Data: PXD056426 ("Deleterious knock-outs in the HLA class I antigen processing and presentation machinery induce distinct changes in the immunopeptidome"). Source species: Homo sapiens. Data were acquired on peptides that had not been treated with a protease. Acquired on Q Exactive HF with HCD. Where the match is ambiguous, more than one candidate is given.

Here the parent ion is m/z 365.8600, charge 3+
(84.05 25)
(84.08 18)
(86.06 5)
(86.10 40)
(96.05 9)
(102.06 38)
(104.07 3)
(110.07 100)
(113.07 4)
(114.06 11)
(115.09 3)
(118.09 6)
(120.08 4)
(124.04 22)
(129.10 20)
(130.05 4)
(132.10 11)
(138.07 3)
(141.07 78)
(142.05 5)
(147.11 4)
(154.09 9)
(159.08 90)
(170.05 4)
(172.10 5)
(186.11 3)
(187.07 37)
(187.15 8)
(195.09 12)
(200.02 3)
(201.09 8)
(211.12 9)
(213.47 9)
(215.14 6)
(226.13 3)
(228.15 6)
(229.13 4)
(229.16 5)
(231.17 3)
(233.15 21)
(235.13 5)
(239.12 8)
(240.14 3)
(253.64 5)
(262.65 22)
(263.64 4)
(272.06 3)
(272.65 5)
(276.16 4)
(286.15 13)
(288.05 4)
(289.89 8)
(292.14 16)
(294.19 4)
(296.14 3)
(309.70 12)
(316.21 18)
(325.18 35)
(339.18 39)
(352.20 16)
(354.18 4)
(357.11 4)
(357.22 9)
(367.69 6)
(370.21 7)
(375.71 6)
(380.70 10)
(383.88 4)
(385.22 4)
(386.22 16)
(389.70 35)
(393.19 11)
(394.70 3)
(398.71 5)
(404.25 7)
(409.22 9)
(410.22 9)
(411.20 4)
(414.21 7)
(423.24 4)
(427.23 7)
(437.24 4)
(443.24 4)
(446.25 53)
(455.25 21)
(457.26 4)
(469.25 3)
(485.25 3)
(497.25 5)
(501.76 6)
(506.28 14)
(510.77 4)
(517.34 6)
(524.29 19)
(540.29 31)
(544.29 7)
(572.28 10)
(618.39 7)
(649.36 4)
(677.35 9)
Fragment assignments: 110.07 -> imm(H); 159.08 -> a2; 446.25 -> y9-H2O++; 86.10 -> imm(L/I); 102.06 -> imm(E); 187.07 -> b2; 84.05 -> imm(E-H2O); 262.65 -> y5++; 233.15 -> y2; 455.25 -> y9++; 524.29 -> y5; 386.22 -> a4; 292.14 -> internal PGH; 352.20 -> y3-H2O; 506.28 -> y5-H2O; 132.10 -> y1; 393.19 -> internal PGHT; 572.28 -> b6; 409.22 -> y4-H2O; 544.29 -> a6; 414.21 -> b4; 370.21 -> y3; 427.23 -> y4; 215.14 -> y2-H2O; 253.64 -> y5-H2O++; 457.26 -> a5; 510.77 -> y10-H2O++; 485.25 -> b5; 296.14 -> internal GHT
Possible sequences:
1. GEARASPGHTL	0.99
Mods: none | Mass error: +10.3 ppm | Share of listed intensity explained: 49% | Bond coverage: 8 of 10 | Protein match: Glycogenin-2 (GYG2, O15488) | Observed mass: 1094.558 Da | Order not fixed by the main ion series: G1-E2, A3-R4